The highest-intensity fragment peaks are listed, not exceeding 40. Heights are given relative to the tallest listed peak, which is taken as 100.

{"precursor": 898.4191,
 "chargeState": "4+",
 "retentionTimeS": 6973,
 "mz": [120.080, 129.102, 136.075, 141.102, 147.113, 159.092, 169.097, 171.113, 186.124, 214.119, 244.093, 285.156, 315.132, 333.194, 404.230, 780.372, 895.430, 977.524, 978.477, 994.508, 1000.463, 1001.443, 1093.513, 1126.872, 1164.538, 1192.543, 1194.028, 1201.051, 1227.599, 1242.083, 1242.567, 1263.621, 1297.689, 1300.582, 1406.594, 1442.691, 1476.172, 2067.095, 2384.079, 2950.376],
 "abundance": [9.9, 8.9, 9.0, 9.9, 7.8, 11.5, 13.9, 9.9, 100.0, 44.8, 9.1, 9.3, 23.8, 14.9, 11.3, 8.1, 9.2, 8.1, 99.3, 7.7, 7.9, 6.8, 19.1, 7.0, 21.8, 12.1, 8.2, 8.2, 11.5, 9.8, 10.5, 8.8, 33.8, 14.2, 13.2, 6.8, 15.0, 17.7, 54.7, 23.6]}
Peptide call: no peptide assigned

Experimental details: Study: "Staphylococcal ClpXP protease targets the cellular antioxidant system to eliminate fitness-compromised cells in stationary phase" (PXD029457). In terms of species, the sample is from Staphylococcus aureus. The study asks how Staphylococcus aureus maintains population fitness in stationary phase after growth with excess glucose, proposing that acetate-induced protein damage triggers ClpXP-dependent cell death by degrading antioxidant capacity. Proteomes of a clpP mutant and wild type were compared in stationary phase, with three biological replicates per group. Proteins were proteolysed with trypsin. Mass spectrometer: Orbitrap Fusion Lumos.